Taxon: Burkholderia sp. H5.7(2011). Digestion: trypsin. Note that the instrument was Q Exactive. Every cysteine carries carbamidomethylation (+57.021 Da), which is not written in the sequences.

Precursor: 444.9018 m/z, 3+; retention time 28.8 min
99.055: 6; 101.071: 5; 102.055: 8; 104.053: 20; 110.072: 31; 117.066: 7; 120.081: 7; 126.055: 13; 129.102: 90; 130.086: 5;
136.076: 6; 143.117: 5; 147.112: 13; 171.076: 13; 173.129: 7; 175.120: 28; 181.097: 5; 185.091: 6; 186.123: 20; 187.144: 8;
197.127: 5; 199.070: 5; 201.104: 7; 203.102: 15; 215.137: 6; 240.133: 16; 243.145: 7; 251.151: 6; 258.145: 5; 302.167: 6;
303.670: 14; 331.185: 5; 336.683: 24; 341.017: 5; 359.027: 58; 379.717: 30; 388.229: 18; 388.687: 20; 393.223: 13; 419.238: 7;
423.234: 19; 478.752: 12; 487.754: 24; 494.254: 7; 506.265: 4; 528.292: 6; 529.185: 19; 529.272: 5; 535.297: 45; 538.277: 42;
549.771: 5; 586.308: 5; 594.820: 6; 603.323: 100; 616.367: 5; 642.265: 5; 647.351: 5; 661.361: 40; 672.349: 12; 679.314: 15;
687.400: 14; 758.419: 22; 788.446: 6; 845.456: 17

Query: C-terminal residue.
Arginine [R].

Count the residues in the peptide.
13 residues long.

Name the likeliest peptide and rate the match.
* GSLTEGGKPSPFR (confidence 0.99)

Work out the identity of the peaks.
  175.120 y1
  419.238 y3
  506.265 y4
  603.323 y5
  302.167 y5^2+
  788.446 y7
  845.456 y8
  423.234 y8^2+
  487.754 y9^2+
  538.277 y10^2+
  594.820 y11^2+
  258.145 b3
  478.752 y9-H2O^2+
  529.272 y10-H2O^2+
  240.133 b3-H2O
  117.066 a2
  243.145 int. GGK
  102.055 Imm-E
  120.081 Imm-F

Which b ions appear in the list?
b3.

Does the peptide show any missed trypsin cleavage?
No missed cleavages.